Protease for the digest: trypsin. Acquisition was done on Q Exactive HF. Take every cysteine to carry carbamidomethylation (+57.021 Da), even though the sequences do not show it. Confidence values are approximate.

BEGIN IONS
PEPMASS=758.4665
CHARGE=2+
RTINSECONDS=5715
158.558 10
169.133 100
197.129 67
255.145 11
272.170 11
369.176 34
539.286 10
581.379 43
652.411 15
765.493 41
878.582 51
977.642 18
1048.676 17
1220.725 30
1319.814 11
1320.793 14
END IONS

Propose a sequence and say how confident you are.
1. VPVGDAVLLAPVIPR	near certain

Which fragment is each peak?
169.133 = a2, 197.129 = b2, 255.145 = y2-NH3, 272.170 = y2, 369.176 = int PVGD, 539.286 = b6, 581.379 = y5, 652.411 = y6, 765.493 = y7, 878.582 = y8, 977.642 = y9, 1048.676 = y10, 1220.725 = y12, 1319.814 = y13

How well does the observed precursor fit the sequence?
Calc. m/z 758.4665, error 0.0 ppm.

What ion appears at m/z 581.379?
The peak at m/z 581.379 is the ion y5, which here means the last 5 residues (PVIPR), charge 1+.

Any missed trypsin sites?
No, none.